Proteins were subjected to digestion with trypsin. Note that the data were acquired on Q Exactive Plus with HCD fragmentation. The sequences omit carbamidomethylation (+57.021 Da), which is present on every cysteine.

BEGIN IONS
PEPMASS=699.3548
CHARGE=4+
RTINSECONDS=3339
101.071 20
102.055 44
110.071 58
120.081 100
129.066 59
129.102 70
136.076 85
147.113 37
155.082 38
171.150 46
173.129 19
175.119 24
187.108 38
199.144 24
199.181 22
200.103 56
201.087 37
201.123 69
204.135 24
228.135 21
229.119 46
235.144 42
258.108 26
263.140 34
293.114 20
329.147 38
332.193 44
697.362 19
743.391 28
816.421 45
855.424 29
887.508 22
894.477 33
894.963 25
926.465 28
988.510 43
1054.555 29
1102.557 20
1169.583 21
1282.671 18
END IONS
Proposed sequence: AGAEYVVESTGVFTTIDKASAHLDGGAK
Posterior probability: 0.99
Formula: C122H192N32O43 | Matched intensity: 83% | Bonds covered: 15 of 27 | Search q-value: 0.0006 | Neutral mass: 2793.390 Da
Fragment annotation: 120.081 = immonium F, 136.076 = immonium Y, 129.102 = y1-H2O, 201.123 = y2-NH3, 129.066 = b2, 110.071 = immonium H, 200.103 = b3, 171.150 = int(VV-CO), 229.119 = int(VE), 816.421 = y16²⁺, 332.193 = y4, 102.055 = immonium E, 988.510 = y20²⁺, 235.144 = int(YV-CO), 329.147 = b4, 201.087 = int(AE), 147.113 = y1, 263.140 = int(YV), 894.477 = y18²⁺, 855.424 = y9, 1054.555 = y11, 926.465 = y10, 258.108 = int(GAE), 199.144 = int(VV), 1169.583 = y12, 293.114 = int(EY), 101.071 = a2, 1102.557 = y22²⁺, 697.362 = y7, 1282.671 = y13